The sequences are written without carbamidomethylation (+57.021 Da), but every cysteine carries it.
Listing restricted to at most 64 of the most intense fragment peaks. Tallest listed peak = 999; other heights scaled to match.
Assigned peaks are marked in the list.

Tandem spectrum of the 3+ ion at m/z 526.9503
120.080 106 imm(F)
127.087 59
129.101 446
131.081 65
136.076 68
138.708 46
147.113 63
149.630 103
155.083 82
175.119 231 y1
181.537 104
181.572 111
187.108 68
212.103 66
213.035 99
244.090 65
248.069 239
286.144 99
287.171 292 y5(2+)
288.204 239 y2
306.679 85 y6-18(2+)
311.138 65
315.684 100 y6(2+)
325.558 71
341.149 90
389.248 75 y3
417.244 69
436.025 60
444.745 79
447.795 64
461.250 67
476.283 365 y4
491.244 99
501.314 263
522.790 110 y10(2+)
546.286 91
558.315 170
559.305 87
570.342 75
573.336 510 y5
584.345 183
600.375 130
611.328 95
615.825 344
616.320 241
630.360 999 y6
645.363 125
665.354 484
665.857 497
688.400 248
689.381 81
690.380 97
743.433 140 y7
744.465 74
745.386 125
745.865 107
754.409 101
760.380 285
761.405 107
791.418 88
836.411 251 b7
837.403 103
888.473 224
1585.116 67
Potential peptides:
1. FKQMTEAIGPSTIR: very high
Mods: none | Calculated monoisotopic mass: 1577.8236 Da | Cleavages seen: 8 of 13 | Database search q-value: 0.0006 | Source protein: Major vault protein (MVP, Q14764) | Location: 795-808 | Organism: Homo sapiens | Observed mass: 1577.829 Da

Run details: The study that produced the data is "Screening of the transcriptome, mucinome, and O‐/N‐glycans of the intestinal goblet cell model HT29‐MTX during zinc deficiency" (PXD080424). The sample analysed here came from Homo sapiens. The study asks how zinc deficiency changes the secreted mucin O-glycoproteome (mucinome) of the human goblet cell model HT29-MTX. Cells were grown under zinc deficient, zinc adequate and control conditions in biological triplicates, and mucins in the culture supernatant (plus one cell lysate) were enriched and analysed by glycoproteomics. The digestion used trypsin. Spectra were acquired by HCD fragmentation; the instrument was Orbitrap Eclipse.